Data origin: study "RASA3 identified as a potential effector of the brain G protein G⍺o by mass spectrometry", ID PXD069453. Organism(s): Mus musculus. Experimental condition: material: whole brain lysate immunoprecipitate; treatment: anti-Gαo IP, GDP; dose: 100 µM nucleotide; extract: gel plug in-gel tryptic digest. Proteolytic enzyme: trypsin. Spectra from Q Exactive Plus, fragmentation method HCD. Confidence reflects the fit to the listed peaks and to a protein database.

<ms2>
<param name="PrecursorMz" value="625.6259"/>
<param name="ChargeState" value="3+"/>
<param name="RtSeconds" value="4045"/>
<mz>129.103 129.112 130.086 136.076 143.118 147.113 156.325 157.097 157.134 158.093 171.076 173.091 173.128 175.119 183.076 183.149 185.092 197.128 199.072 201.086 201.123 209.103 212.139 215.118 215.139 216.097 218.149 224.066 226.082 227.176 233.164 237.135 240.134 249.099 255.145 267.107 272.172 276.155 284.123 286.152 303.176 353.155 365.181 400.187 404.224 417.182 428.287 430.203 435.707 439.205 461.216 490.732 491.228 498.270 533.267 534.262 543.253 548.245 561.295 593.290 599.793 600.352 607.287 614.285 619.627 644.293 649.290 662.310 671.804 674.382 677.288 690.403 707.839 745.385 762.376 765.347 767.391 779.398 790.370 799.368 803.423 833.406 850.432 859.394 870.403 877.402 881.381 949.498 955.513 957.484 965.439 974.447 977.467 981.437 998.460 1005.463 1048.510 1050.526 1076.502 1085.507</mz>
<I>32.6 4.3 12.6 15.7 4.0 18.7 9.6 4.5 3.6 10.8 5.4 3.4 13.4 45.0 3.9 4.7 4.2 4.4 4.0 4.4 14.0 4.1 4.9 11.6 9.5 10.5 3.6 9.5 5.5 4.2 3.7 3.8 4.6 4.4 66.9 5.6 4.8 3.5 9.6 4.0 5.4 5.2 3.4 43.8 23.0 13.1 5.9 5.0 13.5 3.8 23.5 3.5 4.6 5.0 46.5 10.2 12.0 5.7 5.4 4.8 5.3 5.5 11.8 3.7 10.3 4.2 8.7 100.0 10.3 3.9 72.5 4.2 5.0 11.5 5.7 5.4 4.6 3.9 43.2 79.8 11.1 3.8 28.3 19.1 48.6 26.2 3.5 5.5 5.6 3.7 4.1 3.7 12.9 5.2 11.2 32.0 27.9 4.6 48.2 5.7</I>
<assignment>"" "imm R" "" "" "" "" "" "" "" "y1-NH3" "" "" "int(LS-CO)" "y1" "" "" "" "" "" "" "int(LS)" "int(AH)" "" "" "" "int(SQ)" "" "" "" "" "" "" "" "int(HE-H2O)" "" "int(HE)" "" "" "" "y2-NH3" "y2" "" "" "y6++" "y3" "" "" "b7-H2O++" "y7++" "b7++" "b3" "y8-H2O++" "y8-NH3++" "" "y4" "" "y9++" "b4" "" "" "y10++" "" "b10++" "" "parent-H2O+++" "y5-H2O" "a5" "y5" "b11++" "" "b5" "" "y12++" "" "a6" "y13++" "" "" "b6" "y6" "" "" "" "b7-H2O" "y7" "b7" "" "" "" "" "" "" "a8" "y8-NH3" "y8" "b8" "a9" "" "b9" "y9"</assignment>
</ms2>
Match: (+42.01)-RFDSELSQAHEETQR - fair, 70%
Observed mass: 1873.856 Da